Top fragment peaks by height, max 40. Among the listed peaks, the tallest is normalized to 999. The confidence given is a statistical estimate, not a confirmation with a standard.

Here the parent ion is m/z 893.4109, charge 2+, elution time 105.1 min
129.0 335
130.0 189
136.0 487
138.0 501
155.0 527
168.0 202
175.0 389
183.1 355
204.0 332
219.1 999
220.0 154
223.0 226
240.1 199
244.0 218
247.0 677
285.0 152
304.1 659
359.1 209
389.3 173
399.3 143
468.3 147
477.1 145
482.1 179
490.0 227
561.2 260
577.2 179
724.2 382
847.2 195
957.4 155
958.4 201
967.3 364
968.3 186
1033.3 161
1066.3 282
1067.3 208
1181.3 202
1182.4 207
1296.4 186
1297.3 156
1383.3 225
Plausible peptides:
* M[+15.9949]VGVSDDVNEYAMALR (confident, 99%)
Explained intensity: 54%
Bond coverage: 10 of 15
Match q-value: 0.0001
Protein's organism: Homo sapiens
Order not fixed by the main ion series: M1-V2, S5-D6, N9-E10, A12-M13, A14-L15
Annotation: Imm-Y at 136.0 | y1 at 175.0 | a2 at 219.1 | b2 at 247.0 | b3 at 304.1 | y3 at 359.1 | b5 or y4 at 490.0 | y5 at 561.2 | a6 at 577.2 | y6 at 724.2 | y8 at 967.3 | y8 isotope at 968.3 | y9 at 1066.3 | y9 isotope at 1067.3 | y10 at 1181.3 | y11 or b12 at 1296.4 | y12 at 1383.3

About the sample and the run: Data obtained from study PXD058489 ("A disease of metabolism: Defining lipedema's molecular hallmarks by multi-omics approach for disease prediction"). The biological source of the sample is Homo sapiens. Conditions of this sample: run type: fraction series; material: subcutaneous adipose tissue; fraction: gel slice 1. The digesting enzyme was trypsin. Which instrument? Orbitrap Fusion Lumos. MS2 resolution: low (0.5 m/z tolerance).